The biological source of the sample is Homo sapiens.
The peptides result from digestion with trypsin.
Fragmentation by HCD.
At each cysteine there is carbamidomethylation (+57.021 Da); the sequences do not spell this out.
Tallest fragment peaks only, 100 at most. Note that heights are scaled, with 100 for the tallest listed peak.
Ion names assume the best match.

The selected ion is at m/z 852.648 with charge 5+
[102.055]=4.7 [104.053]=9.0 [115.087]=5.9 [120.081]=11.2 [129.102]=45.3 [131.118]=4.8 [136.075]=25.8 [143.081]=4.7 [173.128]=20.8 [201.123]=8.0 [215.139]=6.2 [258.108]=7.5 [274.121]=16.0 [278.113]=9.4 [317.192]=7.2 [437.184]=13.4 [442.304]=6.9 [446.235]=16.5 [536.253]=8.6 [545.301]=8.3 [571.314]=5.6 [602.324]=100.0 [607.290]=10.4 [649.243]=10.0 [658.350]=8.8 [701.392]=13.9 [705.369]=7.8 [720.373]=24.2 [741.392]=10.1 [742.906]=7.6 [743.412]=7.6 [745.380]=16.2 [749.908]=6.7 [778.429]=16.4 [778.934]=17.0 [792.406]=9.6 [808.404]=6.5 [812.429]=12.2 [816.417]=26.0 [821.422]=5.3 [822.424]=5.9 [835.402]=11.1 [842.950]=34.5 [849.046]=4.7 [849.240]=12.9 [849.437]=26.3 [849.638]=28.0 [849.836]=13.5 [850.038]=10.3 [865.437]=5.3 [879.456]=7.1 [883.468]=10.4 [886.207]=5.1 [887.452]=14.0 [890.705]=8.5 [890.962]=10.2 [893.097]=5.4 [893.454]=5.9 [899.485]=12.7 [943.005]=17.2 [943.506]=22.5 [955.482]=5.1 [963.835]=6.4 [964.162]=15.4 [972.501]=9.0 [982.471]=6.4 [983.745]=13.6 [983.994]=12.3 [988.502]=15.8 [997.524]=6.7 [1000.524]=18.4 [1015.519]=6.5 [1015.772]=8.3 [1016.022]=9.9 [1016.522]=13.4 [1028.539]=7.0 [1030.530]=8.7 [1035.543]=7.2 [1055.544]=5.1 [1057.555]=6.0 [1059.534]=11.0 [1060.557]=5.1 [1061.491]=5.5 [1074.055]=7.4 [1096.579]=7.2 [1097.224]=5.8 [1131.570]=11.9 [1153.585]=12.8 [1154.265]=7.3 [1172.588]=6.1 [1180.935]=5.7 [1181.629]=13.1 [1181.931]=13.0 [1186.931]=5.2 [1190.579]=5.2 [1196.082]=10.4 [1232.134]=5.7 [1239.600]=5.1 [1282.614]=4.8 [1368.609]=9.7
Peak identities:
imm E 102.055
imm F 120.081
a2 173.128
b2 201.123
y3 317.192
b4 442.304
y4 446.235
y5 545.301
y6 602.324
y7 701.392
b14-NH3++ 741.392
y14++ 742.906
y14++ isotope 743.412
b14++ 749.908
y15++ 778.429
y15++ isotope 778.934
b21+++ 792.406
b22+++ 821.422
y16++ 842.950
parent-H2O^5 849.046
parent-NH3^5 849.240
parent-NH3^5 isotope 849.437
parent-NH3^5 2nd isotope 849.638
parent-NH3^5 3rd isotope 849.836
y17++ 899.485
y18++ 943.005
y18++ isotope 943.506
b9-NH3 955.482
b9 972.501
y19++ 1000.524
b27+++ 1015.519
y20++ 1074.055
y30+++ 1096.579
y21++ 1131.570
b32+++ 1186.931
y22++ 1196.082
Top candidate: SLKLNTAEDAKDVIKEIEDFDSLEALRLEGNTVGVEAAR
Reliability: very high
Next best: n/a
PTMs: none
Theoretical neutral mass: 4258.1969 Da
Matched intensity: 45%
Cleavages seen: 19 of 38
Source protein: Ran GTPase-activating protein 1 (RANGAP1, P46060)
Protein positions: 29-67
Protein's organism: Homo sapiens
Order not shown by the fragments: S1-L2, K3-L4, N5-D9, A10-I14, K15-I17, L26-R27, L28-T32, A37-R39